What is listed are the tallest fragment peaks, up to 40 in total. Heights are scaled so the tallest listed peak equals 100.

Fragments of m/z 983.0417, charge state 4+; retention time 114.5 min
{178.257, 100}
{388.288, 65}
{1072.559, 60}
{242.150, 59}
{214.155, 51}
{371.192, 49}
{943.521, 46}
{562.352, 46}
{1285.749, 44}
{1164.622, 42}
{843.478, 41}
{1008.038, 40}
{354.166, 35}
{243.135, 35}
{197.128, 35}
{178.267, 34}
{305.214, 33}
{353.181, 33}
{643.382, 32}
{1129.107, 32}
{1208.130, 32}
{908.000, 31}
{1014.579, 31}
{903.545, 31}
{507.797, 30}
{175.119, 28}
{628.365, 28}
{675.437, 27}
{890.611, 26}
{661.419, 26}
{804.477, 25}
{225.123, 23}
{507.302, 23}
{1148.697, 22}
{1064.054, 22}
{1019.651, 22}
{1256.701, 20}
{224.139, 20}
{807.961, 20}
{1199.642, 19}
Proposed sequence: QLEVEK(tmtpro)LELQSALEEAEASLEHEEGK(tmtpro)ILR - confident, 99%
Mods: a TMTpro tag on K6 and a TMTpro tag on K26 | Intensity explained: 80% | Backbone bonds with an ion: 16 of 28 | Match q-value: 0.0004 | Taxon: Mus musculus | Observed mass: 3928.138 Da
Peak identities: 1072.56 y16++ | 242.15 b2 | 214.16 a2 | 371.19 b3 | 943.52 y14++ | 562.35 int. EK(tmtpro) | 1285.75 y8 | 1164.62 y18++ | 843.48 y12++ | 1008.04 y15++ | 354.17 b3-NH3 | 243.14 int. LE | 305.21 tag ion | 353.18 b3-H2O | 643.38 y8++ | 1129.11 y17++ | 1208.13 y19++ | 908.00 y13++ | 1014.58 b6-NH3 | 507.80 b6-NH3++ | 175.12 y1 | 628.37 b8-H2O++ | 675.44 int. EK(tmtpro)L | 890.61 y5 | 661.42 int. VEK(tmtpro) | 804.48 int. EK(tmtpro)LE | 225.12 b2-NH3 | 507.30 b6-H2O++ | 1148.70 y7 | 1064.05 y16-NH3++ | 1019.65 y6 | 1256.70 b8-NH3 | 224.14 b2-H2O | 807.96 y11++

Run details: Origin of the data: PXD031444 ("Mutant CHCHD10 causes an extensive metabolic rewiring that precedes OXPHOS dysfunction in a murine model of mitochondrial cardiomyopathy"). The analysed material came from Mus musculus. Recorded for this sample: material: heart. The sample was digested using trypsin. Instrument: Orbitrap Fusion Lumos; fragmentation: HCD.